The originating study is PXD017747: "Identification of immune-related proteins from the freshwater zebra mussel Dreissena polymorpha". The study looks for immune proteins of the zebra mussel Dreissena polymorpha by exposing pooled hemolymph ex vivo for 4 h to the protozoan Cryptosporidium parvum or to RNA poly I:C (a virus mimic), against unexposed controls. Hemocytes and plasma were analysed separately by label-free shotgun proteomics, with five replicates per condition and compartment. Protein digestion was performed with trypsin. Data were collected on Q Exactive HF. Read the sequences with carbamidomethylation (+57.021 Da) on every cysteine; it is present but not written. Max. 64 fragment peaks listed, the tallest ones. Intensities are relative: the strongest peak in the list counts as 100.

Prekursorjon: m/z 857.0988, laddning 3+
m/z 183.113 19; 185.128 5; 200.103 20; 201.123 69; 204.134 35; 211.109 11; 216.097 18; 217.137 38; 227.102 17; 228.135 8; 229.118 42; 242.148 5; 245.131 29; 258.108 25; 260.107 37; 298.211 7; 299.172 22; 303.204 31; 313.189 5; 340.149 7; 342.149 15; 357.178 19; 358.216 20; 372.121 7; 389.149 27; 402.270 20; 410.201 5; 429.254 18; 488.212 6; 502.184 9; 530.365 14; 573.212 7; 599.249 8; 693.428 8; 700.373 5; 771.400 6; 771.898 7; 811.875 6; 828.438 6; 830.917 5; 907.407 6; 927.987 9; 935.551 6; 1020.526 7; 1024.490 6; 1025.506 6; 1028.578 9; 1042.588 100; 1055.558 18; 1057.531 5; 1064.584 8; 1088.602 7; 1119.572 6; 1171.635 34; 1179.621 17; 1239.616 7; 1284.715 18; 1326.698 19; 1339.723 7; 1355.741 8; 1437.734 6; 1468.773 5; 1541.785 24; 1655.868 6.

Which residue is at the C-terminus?
That is lysine (K).

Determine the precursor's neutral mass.
The neutral mass is 2568.275 Da, from (m/z − 1.00728) × 3.

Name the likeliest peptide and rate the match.
EVMQEVAQLSQFDEELYKVVGK (near certain, 99%)

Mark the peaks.
201.123 a2, 204.134 y2, 211.109 b2-H2O, 229.118 b2, 299.172 int VAQ, 303.204 y3, 313.189 int AQL, 342.149 b3-H2O, 357.178 int QEV, 389.149 int MQE, 402.270 y4, 488.212 b4, 530.365 y5, 599.249 b5-H2O, 693.428 y6, 771.400 y13^2, 771.898 y13^2 13C, 935.551 y8, 1064.584 y9, 1179.621 y10, 1326.698 y11, 1437.734 y12-NH3, 1541.785 y13
Probable second peptide in the scan: MILALEPETVLTGGLR (2+), giving 245.131 b2, 358.216 b3, 429.254 b4, 1042.588 y10, 1171.635 y11, 1284.715 y12